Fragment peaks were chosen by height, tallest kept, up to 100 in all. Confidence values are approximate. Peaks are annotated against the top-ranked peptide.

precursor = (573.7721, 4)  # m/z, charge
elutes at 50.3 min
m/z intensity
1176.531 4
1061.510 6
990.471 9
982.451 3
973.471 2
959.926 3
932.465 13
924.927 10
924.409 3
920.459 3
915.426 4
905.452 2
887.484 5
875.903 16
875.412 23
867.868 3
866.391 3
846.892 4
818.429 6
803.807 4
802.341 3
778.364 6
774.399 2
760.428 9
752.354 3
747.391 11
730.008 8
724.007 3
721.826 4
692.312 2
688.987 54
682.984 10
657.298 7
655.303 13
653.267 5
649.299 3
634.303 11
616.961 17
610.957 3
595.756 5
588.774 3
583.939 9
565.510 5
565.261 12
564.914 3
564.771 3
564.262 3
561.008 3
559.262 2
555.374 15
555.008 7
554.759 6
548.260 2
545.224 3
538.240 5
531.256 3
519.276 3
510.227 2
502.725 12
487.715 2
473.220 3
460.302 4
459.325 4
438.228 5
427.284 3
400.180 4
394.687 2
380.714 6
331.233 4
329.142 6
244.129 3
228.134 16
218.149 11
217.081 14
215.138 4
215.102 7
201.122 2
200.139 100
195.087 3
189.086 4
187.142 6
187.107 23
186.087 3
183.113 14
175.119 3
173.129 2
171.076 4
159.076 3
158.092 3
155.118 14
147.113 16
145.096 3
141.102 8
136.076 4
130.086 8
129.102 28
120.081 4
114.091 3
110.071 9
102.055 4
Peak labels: y1+ at 147.11; y2+ at 218.15; y3+ at 331.23; y4+ at 459.33; y7+ at 760.43; y7++ at 380.71; y8++ at 438.23; y9+ at 990.47; y10+ at 1061.51; y10++ at 531.26; y11+ at 1176.53; y11++ at 588.77; y12++ at 657.30; y13++ at 721.83; y14++ at 778.36; y15++ at 846.89; y16++ at 875.41; y16+++ at 583.94; y17++ at 924.93; y17+++ at 616.96; y18++ at 982.45; y18+++ at 655.30; y19+++ at 688.99; b2+ at 228.13; b13+++ at 473.22; b19+++ at 692.31; y1-H2O+ at 129.10; y1-NH3+ at 130.09; y2-NH3+ at 201.12; y16-H2O++ at 866.39; a2+ at 200.14; int. DV-CO at 187.11; int. IT-CO at 187.14; int. TD-CO at 189.09; int. GH at 195.09; int. DV at 215.10; int. IT at 215.14; int. TD at 217.08; int. DK at 244.13; imm. E at 102.06; imm. H at 110.07
Top hit: NITDVGHLEHDADDGEDKIAK
Est. probability: 99%
Formula: C95H150N28O38
Error: -3.2 ppm
Precursor neutral mass: 2291.059 Da

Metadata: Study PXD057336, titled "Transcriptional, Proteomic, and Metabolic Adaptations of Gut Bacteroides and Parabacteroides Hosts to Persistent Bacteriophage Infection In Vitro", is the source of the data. The digesting enzyme was trypsin. Acquisition: HCD on Orbitrap Exploris 480.